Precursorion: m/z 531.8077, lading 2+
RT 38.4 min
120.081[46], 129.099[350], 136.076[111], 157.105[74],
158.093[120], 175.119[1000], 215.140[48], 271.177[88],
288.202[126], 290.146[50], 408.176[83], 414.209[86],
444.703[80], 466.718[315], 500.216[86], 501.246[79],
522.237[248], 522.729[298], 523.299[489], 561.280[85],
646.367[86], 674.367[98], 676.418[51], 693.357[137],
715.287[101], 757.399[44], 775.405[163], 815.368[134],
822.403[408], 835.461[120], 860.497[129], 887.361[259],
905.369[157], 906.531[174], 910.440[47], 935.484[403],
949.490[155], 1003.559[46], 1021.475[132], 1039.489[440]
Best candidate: RAGEFITLR
Estimated confidence: 0.99
Error: +2.5 ppm
Explained intensity: 36%
Cleavages seen: 6 of 8
Protein: Arginine--tRNA ligase (argS, Q57DN0)
Position in protein: 403-411
Precursor neutral mass: 1061.601 Da
Identified fragments:
imm F 120.08
y1-NH3+ 158.09
y1+ 175.12
y2-NH3+ 271.18
y2+ 288.20
b4+ 414.21
parent-NH3++ 523.30
b5+ 561.28
a6+ 646.37
b6+ 674.37
b7-H2O+ 757.40
b7+ 775.41
y7+ 835.46

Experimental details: Species: Brucella abortus. Conditions of this sample: strain: 104-M; material: cells. Digested with trypsin. The mass spectrometer was Q Exactive.